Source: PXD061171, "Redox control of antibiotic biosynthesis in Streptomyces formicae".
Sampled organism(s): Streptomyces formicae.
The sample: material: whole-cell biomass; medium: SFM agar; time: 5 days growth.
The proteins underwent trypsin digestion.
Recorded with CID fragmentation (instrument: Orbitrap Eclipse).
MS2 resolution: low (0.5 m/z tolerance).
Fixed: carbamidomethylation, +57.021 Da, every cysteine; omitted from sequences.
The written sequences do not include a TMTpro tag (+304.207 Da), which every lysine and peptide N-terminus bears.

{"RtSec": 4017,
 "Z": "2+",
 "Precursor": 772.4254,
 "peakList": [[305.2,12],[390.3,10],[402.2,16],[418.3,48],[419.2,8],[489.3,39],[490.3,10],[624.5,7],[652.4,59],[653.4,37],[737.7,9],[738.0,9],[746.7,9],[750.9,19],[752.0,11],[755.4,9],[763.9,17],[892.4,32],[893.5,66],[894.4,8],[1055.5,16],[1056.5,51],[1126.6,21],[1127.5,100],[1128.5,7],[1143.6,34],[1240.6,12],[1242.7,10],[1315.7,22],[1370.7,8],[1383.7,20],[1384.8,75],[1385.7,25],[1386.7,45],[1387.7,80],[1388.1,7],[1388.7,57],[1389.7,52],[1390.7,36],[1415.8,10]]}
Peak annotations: 652.4 b(3), 418.3 b(1), 489.3 b(2), 892.4 y(8), 1126.6 y(10), 1055.5 y(9), 402.2 y(4), 490.3 b(2) iso1, 390.3 a(1), 419.2 b(1) iso1, 624.5 a(3)
Proposed peptide: LAYPTYEVGAR, 90%
Elemental formula: C65[13C]7H111N15[15N]2O20
Theoretical neutral mass: 1542.8367 Da
Share of listed intensity explained: 24%
Cleavages seen: 4 of 10
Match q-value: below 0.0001